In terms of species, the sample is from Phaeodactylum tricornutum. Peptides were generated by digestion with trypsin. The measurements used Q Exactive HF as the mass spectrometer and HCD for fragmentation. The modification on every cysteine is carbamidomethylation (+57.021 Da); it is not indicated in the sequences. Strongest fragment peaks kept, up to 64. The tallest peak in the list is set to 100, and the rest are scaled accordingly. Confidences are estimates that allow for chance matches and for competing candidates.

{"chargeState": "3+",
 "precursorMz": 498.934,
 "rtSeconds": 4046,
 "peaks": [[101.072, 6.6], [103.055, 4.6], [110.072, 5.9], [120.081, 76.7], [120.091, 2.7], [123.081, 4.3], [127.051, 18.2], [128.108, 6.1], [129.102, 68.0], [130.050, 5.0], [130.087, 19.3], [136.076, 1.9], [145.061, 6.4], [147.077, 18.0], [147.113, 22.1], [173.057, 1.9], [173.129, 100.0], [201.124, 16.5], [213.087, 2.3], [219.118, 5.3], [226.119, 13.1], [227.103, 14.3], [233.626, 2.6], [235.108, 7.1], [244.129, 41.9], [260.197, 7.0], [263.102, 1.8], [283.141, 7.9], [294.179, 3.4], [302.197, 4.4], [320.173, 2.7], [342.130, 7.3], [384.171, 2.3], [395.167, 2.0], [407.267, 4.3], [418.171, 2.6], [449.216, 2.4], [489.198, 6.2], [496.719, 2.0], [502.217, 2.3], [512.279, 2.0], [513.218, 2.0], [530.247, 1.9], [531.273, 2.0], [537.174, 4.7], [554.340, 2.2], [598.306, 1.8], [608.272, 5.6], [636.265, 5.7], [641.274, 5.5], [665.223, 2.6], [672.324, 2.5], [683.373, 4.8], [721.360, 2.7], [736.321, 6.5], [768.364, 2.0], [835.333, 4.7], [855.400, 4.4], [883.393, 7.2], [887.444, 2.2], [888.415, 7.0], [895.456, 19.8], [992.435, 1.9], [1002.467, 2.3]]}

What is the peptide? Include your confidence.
{"SLVGDKPDEFFLK": "99%"}

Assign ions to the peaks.
147.113: y1
260.197: y2
407.267: y3
554.340: y4
683.373: y5
895.456: y7
512.279: y8 2+
598.306: y10 2+
201.124: b2
129.102: y1-H2O
130.087: y1-NH3
173.129: a2
145.061: int GD-CO
173.057: int GD
213.087: int PD
244.129: int DK
342.130: int PDE
489.198: int PDEF
636.265: int PDEFF
120.081: imm(F)

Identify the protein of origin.
Uncharacterized protein (PHATRDRAFT_20677, B7G0Q2), residues 192 to 204.

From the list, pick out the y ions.
y1, y2, y3, y4, y5, y7, y8 and y10.

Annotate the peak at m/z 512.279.
The ion at m/z 512.279 is y8 2+, corresponding to the last 8 residues (KPDEFFLK), charge 2+.